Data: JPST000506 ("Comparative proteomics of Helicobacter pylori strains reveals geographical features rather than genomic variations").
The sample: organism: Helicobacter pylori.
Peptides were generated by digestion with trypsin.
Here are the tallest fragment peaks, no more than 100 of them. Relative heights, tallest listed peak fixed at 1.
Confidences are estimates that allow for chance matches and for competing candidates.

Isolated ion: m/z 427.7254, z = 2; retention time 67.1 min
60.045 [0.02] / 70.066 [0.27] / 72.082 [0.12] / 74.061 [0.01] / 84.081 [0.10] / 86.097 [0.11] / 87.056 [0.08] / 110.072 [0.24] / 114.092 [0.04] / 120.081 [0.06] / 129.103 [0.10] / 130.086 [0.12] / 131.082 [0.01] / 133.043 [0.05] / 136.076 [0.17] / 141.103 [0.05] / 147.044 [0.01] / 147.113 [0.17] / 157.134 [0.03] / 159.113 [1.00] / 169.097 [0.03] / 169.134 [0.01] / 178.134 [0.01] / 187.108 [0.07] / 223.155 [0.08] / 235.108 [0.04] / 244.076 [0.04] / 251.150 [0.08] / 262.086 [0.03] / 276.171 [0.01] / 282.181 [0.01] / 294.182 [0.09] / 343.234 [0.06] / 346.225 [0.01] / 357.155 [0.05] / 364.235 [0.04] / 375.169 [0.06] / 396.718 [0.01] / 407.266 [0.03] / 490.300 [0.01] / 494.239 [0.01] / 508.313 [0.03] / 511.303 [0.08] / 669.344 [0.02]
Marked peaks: 147.113 y1 +K, 294.182 y2 +F, 407.266 y3 +L, 508.313 y4 +T, 187.108 b2 +SV, 129.103 y1-H2O, 130.086 y1-NH3, 276.171 y2-H2O, 490.300 y4-H2O, 169.097 b2-H2O, 60.045 a1, 159.113 a2, 244.076 internal C(+57.02)T-H2O, 262.086 internal C(+57.02)T, 375.169 internal C(+57.02)TL, 72.082 immonium V, 74.061 immonium T, 84.081 immonium K-NH3, 86.097 immonium L/I, 120.081 immonium F, 133.043 immonium C(cam)
Suggested sequence: SVC(+57.02)TLFK
Estimated confidence: 99%
Not ruled out: none in contention
Matched intensity: 61% | Neutral mass: 853.436 Da | Stretches of unproven order: S1-V2